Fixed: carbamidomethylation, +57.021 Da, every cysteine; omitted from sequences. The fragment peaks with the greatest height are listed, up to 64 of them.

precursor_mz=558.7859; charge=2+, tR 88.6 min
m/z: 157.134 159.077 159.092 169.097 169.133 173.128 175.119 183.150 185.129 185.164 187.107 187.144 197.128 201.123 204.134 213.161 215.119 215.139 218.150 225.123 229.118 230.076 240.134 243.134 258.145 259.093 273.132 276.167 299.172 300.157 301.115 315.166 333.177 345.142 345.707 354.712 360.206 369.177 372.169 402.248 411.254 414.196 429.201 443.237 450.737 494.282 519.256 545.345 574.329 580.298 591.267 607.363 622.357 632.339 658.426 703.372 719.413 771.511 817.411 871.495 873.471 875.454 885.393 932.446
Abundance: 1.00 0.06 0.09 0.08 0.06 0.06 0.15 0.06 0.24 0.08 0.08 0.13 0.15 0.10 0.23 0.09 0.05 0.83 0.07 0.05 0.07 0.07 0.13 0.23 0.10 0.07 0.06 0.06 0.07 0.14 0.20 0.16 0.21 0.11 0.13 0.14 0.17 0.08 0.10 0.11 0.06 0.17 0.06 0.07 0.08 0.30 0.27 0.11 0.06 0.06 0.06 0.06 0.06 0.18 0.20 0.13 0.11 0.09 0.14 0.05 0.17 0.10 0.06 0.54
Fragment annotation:
a2	157.134
Imm-W	159.092
b2	185.129
y2-NH3	187.107
y2	204.134
int. NAL	299.172
b3	300.157
int. DNA	301.115
y3-H2O	315.166
y3	333.177
b4	414.196
y4	519.256
y5	632.339
y6	703.372
y7	817.411
y8	932.446
Proposed sequence: AIDNALWEGK
Certainty: confident, 99%
Molecular formula: C50H77N13O16; Calculated mass: 1115.5611 Da; Explained intensity: 41%; Backbone bonds with an ion: 7 of 9; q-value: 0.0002; Protein match: O-methyltransferase (omt, O67476); Position in protein: 161-170; Precursor neutral mass: 1115.557 Da; Specificity: one end was not made by the enzyme

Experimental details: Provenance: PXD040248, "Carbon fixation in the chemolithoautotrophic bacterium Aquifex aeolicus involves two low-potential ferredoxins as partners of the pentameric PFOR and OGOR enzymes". Taxonomy: Aquifex aeolicus. Sample details: strain: VF5; material: cells; medium: SME mineral medium with thiosulfate under H2/CO2; time: late exponential phase; extract: total protein extract (5% SDS), S-Trap digestion. Digest: trypsin. Setup: Q Exactive, HCD.